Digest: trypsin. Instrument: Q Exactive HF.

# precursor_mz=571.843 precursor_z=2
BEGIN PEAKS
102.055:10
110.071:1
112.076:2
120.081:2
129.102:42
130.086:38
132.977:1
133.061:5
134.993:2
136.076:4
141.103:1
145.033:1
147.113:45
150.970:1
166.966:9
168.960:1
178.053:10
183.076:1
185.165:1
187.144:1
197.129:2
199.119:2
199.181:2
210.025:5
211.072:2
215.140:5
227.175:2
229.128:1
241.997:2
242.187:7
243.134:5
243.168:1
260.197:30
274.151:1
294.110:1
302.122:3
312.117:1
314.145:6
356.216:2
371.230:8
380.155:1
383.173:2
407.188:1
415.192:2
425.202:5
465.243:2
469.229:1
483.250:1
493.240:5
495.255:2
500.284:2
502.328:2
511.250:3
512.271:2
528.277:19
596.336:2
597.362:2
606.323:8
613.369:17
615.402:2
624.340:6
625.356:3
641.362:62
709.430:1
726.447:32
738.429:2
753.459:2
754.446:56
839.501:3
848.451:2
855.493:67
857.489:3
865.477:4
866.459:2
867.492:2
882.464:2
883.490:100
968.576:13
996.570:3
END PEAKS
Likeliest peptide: (+42.01)-RDTLLLELK
Est. probability: 70%
Peaks accounted for: 147.113 y1, 260.197 y2, 502.328 y4, 615.402 y5, 199.119 b1, 314.145 b2, 415.192 b3, 528.277 b4, 641.362 b5, 754.446 b6, 883.490 b7, 996.570 b8, 129.102 y1-H2O, 130.086 y1-NH3, 242.187 y2-H2O, 243.168 y2-NH3, 371.230 y3-H2O, 511.250 b4-NH3, 624.340 b5-NH3, 865.477 b7-H2O, 866.459 b7-NH3, 500.284 a4, 613.369 a5, 726.447 a6, 855.493 a7, 968.576 a8, 187.144 internal TL-CO, 197.129 internal TL-H2O, 199.181 internal LL-CO, 215.140 internal TL, 227.175 internal LL, 243.134 internal LE, 356.216 internal LLE, 102.055 imm E